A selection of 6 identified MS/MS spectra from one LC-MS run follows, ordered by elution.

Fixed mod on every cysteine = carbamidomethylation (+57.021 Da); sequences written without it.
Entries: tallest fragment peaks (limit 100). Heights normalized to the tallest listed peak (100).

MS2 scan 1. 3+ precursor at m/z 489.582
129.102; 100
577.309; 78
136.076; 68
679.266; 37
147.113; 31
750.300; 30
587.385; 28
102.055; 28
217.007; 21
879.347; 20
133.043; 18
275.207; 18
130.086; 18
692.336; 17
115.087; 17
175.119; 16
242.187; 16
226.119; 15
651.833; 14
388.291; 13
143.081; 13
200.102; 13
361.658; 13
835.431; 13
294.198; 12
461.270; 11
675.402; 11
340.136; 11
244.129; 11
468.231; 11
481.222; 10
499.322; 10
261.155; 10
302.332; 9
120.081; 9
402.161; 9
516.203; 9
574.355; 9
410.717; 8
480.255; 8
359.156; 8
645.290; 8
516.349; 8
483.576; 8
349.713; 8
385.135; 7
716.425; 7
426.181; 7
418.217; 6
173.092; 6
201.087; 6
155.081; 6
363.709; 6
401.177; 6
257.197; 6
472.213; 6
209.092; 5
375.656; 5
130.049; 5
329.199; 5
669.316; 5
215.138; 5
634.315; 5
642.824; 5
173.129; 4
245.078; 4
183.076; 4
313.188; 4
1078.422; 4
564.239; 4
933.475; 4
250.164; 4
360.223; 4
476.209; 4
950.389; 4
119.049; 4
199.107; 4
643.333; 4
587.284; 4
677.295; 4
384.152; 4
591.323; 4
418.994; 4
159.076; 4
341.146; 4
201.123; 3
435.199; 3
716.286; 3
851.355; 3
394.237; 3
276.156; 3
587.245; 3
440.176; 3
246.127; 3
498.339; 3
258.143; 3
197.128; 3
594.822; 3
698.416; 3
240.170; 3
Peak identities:
y(1) +K: 147.113
y(2) +K: 275.207
y(3) +L: 388.291
y(4) +Q: 516.349
y(5) +A: 587.385
y(5) 2+: 294.198
y(6) +E: 716.425
y(7) 2+ +A: 394.237
y(11) 2+: 651.833
b(3) +YDR: 435.199
b(4) +E: 564.239
b(5) +D: 679.266
b(5) 2+: 340.136
b(6) +A: 750.300
b(6) 2+: 375.656
b(7) +E: 879.347
b(7) 2+: 440.176
b(8) +A: 950.389
y(1)-H2O: 129.102
y(1)-NH3: 130.086
y(2)-H2O: 257.197
y(4)-H2O: 498.339
y(4)-NH3: 499.322
y(4)-NH3 2+: 250.164
y(6)-H2O: 698.416
y(6)-H2O 2+: 349.713
y(11)-H2O 2+: 642.824
a(7): 851.355
prec-NH3 3+: 483.576
internal AQL: 313.188
internal DRE: 401.177
internal REDA: 472.213
internal DRED: 516.203
Imm-E: 102.055
Imm-Y: 136.076
Peptide: YDREDAEAQLKK at M+1
Match confidence: very high
Calculated monoisotopic mass: 1464.7209 Da

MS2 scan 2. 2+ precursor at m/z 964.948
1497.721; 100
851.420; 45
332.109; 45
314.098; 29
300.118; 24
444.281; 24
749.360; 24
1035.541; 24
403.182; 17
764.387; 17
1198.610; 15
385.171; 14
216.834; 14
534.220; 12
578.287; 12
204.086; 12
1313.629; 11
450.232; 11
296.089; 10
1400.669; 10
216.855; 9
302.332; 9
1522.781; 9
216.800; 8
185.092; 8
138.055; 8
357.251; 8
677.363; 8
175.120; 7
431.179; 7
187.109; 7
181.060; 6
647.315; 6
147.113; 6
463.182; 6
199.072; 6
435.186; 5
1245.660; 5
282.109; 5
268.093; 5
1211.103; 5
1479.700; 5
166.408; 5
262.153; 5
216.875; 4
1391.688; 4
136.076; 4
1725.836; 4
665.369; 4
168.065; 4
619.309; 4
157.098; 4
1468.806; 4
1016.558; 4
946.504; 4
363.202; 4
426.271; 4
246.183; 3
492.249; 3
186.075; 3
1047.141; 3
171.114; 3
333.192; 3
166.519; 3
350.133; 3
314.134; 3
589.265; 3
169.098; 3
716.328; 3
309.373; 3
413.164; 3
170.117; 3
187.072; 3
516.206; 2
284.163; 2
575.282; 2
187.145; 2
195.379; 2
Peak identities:
y(1) +R: 175.120
y(2) +S: 262.153
y(3) +T: 363.202
y(4) +S: 450.232
y(5) +Q: 578.287
y(6) +V: 677.363
y(7) +S: 764.387
y(8) +S: 851.420
y(10) +AL: 1035.541
y(11) +Y: 1198.610
y(12) +D: 1313.629
y(13) +S: 1400.669
y(14) +P: 1497.721
y(14) 2+: 749.360
b(3) +ESD: 332.109
b(4) +V: 431.179
y(9)-H2O: 946.504
y(14)-H2O: 1479.700
b(2)-H2O: 199.072
b(3)-H2O: 314.098
b(4)-H2O: 413.164
a(4): 403.182
internal PS-CO: 157.098
internal SV-H2O: 169.098
internal PS: 185.092
internal SV: 187.109
internal PSD-H2O: 282.109
internal VPS: 284.163
internal PSD: 300.118
internal DYA: 350.133
internal PSDY: 463.182
internal PSDYA: 534.220
Imm-Y: 136.076
Peptide: ESDVPSDYALSSVQSTSR at M+1
Match confidence: very high
Calculated monoisotopic mass: 1926.8807 Da

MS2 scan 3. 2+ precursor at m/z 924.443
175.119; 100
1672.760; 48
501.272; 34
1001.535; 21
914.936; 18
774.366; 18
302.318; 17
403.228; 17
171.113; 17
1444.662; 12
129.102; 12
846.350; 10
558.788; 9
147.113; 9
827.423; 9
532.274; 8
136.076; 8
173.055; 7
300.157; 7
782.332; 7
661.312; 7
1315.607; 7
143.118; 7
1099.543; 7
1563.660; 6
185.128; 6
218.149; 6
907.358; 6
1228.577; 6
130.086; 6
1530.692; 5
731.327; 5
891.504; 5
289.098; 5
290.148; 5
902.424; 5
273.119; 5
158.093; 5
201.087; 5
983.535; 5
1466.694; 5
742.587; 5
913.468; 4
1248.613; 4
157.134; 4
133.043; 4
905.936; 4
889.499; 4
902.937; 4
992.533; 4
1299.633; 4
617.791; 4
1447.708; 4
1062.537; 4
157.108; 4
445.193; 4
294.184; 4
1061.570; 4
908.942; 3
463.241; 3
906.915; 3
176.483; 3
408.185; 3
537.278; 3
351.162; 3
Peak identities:
y(1) +R: 175.119
y(2) +D: 290.148
y(3) +L: 403.228
y(4) +E: 532.274
y(5) +E: 661.312
y(8) +ALR: 1001.535
y(8) 2+: 501.272
y(9) 2+ +D: 558.788
y(14) 2+: 774.366
b(2) +VA: 171.113
b(3) +E: 300.157
b(8): 731.327
b(9) +D: 846.350
b(13): 1315.607
b(14) +E: 1444.662
b(16) +LD: 1672.760
y(1)-H2O: 157.108
y(1)-NH3: 158.093
y(2)-NH3: 273.119
y(7)-NH3: 913.468
y(8)-H2O: 983.535
y(9)-NH3: 1099.543
y(10)-NH3: 1228.577
y(11)-NH3: 1299.633
y(14)-NH3: 1530.692
a(2): 143.118
prec-H2O 2+: 914.936
internal AL-CO: 157.134
internal AL: 185.128
internal AE: 201.087
Peptide: VAESGSAEDALREELDR at M+1
Match confidence: very high
Calculated monoisotopic mass: 1845.8704 Da

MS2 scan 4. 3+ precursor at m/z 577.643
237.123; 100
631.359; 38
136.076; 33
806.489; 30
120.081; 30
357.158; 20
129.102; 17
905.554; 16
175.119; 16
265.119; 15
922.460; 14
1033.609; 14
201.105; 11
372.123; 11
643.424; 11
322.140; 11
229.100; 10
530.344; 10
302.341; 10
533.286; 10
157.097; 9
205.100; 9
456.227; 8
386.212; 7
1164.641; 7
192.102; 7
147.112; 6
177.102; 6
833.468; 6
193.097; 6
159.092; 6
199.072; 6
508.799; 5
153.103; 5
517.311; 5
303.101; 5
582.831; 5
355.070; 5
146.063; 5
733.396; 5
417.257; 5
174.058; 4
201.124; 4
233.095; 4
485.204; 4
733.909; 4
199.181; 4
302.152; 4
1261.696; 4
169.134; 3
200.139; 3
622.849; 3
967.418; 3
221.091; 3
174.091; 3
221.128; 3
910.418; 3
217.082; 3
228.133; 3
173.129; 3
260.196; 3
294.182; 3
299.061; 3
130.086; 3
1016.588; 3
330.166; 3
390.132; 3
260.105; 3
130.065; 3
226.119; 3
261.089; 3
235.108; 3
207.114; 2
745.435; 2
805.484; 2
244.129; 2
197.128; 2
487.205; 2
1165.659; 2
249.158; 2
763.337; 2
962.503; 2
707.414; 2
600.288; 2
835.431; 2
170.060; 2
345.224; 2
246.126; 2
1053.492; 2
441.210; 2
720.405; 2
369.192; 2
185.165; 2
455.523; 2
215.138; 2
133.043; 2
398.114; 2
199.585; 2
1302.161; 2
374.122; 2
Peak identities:
y(1) +R: 175.119
y(3) +NK: 417.257
y(4) +L: 530.344
y(5) +L: 643.424
y(6) +Y: 806.489
y(7) +V: 905.554
y(8) +Q: 1033.609
y(8) 2+: 517.311
y(9) +M: 1164.641
y(9) 2+: 582.831
y(10) +P: 1261.696
y(10) 2+: 631.359
y(12) 2+ +GF: 733.396
b(2) +TY: 265.119
b(3) +G: 322.140
y(8)-NH3: 1016.588
y(8)-NH3 2+: 508.799
y(10)-NH3 2+: 622.849
a(2): 237.123
internal YG-CO: 193.097
internal QV-CO: 200.139
internal PM-CO: 201.105
internal YG: 221.091
internal QV: 228.133
internal PM: 229.100
internal MQ: 260.105
internal GFP: 302.152
internal PMQ: 357.158
internal PMQV: 456.227
Imm-F: 120.081
Imm-Y: 136.076
Peptide: TYGFPMQVYLLNKR at M+1
Match confidence: very high
Calculated monoisotopic mass: 1728.9021 Da

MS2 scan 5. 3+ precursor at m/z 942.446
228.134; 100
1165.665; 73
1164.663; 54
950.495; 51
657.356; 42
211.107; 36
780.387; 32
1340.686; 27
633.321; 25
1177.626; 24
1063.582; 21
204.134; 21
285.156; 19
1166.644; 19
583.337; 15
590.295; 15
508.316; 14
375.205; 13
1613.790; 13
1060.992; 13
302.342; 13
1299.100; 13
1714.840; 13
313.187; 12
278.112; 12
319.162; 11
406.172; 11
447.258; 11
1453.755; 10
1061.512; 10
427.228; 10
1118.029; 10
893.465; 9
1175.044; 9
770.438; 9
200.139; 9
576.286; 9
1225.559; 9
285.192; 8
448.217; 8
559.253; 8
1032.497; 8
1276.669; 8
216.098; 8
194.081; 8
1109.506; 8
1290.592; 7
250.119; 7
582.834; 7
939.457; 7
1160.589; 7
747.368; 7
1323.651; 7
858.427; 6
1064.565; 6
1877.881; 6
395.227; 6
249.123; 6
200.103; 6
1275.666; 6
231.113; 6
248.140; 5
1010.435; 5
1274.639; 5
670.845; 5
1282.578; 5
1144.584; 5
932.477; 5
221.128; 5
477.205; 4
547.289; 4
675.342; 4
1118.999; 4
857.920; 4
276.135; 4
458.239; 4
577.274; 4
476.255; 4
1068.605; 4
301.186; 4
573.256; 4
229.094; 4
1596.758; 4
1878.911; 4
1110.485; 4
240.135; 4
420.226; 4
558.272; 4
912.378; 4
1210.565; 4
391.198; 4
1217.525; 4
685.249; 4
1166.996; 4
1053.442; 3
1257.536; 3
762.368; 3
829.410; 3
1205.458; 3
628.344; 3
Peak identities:
y(2) +GK: 204.134
y(3) +D: 319.162
y(4) +K: 447.258
y(6) +GE: 633.321
y(7) +F: 780.387
y(8) +L: 893.465
y(9) +G: 950.495
y(10) +L: 1063.582
y(11) +N: 1177.626
y(12) +Y: 1340.686
y(12) 2+: 670.845
y(13) +I: 1453.755
y(14) +C: 1613.790
y(15) +T: 1714.840
y(15) 2+: 857.920
y(16) +Y: 1877.881
y(16) 2+: 939.457
y(18) 2+ +GE: 1032.497
y(19) 2+ +G: 1060.992
y(20) 2+ +N: 1118.029
y(21) 2+ +N: 1175.044
y(22) 2+ +T: 1225.559
y(23) 2+ +F: 1299.100
b(2) +VQ: 228.134
b(3) +F: 375.205
b(4) +T: 476.255
b(5) +N: 590.295
b(10): 1110.485
y(7)-H2O: 762.368
y(9)-H2O: 932.477
y(11)-NH3: 1160.589
y(12)-NH3: 1323.651
y(14)-NH3: 1596.758
y(20)-NH3 2+: 1109.506
y(23)-NH3 2+: 1290.592
b(2)-NH3: 211.107
b(4)-H2O: 458.239
b(5)-NH3: 573.256
a(2): 200.139
internal TN: 216.098
internal FT-CO: 221.128
internal NN: 229.094
internal FT-H2O: 231.113
internal QF-CO: 248.140
internal FT: 249.123
internal YN-CO: 250.119
internal QF: 276.135
internal YN: 278.112
internal NLG: 285.156
internal IYN: 391.198
internal YNLG: 448.217
y(15) 2+ isotope: 858.427
Peptide: VQFTNNGGEYTCIYNLGLFGEKDGK at M+1
Match confidence: very high
Calculated monoisotopic mass: 2823.3174 Da

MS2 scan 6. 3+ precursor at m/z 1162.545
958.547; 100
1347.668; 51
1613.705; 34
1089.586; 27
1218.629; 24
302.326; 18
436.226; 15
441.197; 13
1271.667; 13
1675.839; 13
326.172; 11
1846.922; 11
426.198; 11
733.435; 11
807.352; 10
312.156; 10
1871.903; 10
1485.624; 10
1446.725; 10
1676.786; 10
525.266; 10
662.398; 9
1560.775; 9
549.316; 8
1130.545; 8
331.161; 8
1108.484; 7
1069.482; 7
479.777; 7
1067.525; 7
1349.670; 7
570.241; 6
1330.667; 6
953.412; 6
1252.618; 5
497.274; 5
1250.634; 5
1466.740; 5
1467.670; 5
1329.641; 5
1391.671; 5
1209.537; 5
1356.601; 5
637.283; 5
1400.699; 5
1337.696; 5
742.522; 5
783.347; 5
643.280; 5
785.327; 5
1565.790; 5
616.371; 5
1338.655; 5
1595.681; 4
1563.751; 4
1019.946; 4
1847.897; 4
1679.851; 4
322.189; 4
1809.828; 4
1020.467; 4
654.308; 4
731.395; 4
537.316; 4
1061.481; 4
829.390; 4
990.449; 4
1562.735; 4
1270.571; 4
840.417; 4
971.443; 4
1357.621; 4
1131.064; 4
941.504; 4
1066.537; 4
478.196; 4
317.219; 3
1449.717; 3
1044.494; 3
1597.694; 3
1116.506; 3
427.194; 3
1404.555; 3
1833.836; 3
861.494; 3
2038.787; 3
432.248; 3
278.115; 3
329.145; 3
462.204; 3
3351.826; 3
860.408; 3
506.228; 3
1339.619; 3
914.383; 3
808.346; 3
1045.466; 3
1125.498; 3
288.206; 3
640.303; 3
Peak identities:
y(2) +FR: 322.189
y(3) +N: 436.226
y(4) +I: 549.316
y(5) +L: 662.398
y(6) +A: 733.435
y(7) +Q: 861.494
y(8) +P: 958.547
y(8) 2+: 479.777
y(9) +M: 1089.586
y(10) +E: 1218.629
y(11) +E: 1347.668
y(12) +V: 1446.725
y(13) +N: 1560.775
y(14) +D: 1675.839
y(16) +PV: 1871.903
b(3) +PLD: 326.172
b(4) +D: 441.197
b(5) +E: 570.241
b(7) +SQ: 785.327
b(9) +SV: 971.443
b(10) +H: 1108.484
b(11) +T: 1209.537
b(12) +F: 1356.601
b(13) +E: 1485.624
b(14) +Q: 1613.705
b(14) 2+: 807.352
b(16) +PV: 1809.828
b(18) 2+ +DN: 1019.946
b(19) 2+ +V: 1069.482
y(8)-NH3: 941.504
y(11)-H2O: 1329.641
y(11)-NH3: 1330.667
y(14)-H2O 2+: 829.390
y(25)-NH3 2+: 1449.717
b(9)-H2O: 953.412
b(14)-H2O: 1595.681
b(20)-NH3 2+: 1125.498
internal PVD: 312.156
internal VDN: 329.145
internal PVDN: 426.198
internal PVDNV: 525.266
internal PVDNVE: 654.308
Peptide: PLDDESQSVHTFEQPVDNVEEMPQALINFR at M+1
Match confidence: very high
Calculated monoisotopic mass: 3483.6253 Da

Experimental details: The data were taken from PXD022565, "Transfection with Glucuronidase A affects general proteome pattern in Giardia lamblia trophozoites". Derived from Giardia duodenalis assemblage B. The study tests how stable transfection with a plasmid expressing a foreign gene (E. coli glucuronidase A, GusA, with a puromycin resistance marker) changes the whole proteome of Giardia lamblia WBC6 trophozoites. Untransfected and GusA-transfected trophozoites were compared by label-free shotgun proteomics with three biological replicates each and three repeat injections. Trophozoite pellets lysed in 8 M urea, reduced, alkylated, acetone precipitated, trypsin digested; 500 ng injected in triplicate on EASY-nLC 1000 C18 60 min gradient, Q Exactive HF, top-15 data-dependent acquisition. Sample conditions: strain: WBC6; material: trophozoites; genotype: wild type (untransfected); medium: modified TYI-S-33. Protein cleavage by trypsin. Fragmentation by HCD; spectra measured on Q Exactive HF.